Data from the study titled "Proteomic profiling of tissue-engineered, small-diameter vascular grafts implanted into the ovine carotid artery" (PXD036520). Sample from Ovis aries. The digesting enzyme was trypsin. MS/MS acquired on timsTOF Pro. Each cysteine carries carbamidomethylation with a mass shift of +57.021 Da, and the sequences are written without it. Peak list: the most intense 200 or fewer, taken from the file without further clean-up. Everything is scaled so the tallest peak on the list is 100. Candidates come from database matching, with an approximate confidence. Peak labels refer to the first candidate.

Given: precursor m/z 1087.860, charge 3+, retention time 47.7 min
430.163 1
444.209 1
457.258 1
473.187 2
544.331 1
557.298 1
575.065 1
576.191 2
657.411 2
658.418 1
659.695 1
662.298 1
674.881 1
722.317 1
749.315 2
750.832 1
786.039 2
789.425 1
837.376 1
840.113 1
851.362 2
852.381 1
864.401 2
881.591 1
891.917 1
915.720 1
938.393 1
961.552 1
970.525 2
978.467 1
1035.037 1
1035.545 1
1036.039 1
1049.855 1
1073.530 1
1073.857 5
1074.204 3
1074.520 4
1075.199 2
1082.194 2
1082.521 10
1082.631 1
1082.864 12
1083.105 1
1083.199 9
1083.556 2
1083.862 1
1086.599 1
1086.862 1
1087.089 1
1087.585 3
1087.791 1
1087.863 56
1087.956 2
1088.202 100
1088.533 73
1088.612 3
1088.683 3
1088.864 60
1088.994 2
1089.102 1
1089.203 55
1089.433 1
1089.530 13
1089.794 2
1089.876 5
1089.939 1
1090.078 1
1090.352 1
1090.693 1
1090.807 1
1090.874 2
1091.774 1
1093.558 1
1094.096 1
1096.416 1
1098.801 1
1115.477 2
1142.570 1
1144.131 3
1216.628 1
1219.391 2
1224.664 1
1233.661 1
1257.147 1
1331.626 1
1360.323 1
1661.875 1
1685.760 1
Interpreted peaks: 544.33 (y5); 657.41 (y6); 1233.66 (y11); 1661.88 (y15); 1142.57 (y20²⁺); 1257.15 (y22²⁺); 1049.86 (y28³⁺); 430.16 (b4); 749.32 (b7); 978.47 (b9); 851.36 (b15²⁺); 1216.63 (y11-NH3); 1083.56 (y19-NH3²⁺); 891.92 (b16-H2O²⁺); 1082.19 (p-NH3³⁺); 1087.86 (p³⁺); 658.42 (y6+i); 1088.20 (p³⁺+i); 1088.53 (p³⁺+2i); 1088.86 (p³⁺+3i)
Matches:
* (carb)-AAEDYGVTKTDMFQTVDLFEGKDLAAVQR - doubtful, 35%
Precursor neutral mass: 3260.558 Da